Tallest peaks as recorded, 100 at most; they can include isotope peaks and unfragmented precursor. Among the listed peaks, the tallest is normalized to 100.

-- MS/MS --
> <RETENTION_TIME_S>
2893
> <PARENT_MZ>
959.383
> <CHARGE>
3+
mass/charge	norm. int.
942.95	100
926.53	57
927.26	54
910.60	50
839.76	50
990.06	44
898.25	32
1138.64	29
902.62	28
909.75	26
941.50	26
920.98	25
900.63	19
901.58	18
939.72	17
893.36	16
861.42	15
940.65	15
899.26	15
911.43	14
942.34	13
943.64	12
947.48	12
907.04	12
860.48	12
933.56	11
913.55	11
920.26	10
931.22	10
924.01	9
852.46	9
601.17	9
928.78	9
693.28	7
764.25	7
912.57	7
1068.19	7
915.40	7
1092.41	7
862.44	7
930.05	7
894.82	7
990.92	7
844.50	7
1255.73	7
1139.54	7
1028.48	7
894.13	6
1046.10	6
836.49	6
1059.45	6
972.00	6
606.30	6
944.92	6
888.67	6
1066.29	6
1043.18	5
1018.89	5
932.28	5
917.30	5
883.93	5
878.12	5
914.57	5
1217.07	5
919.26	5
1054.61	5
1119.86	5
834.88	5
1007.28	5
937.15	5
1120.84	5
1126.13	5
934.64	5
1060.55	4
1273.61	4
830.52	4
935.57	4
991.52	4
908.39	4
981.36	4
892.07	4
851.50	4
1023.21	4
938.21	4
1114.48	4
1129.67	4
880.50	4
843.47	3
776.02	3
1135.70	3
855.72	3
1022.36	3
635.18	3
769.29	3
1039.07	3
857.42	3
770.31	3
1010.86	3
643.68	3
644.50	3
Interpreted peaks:
601.17,b6
606.30,y6
693.28,y7
769.29,b8
860.48,b18-H3PO4 2+
898.25,b9 or y18 2+
900.63,b18-H2O 2+
909.75,b18 2+
926.53,parent-H3PO4 3+
931.22,y9
932.28,y9 M+1
941.50,y19 2+
990.06,y20 2+
1059.45,y11
1060.55,y11 M+1
1138.64,y23 2+
Rank 1: EAAEAEPAEPSS[Phospho]PAAEAEGAS[Phospho]ASSTSSPK, 0.50 or EAAEAEPAEPS[Phospho]SPAAEAEGAS[Phospho]ASSTSSPK, 0.30 or something else, 0.20
Positional isomers that this scan does not fully resolve.
From protein: Myristoylated alanine-rich C-kinase substrate (Marcks, P26645)
Taxon: Mus musculus
Neutral mass: 2875.127 Da

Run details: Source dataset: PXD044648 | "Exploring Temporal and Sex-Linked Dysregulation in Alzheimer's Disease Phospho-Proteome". Material from Mus musculus was analysed. The sample: material: hippocampus; time: 9 months of age; extract: TiO2-enriched phosphopeptides. The protease here was trypsin. Instrument = LTQ Orbitrap Elite; fragmentation = CID. Low-resolution MS/MS; allow 0.5 m/z on fragment masses.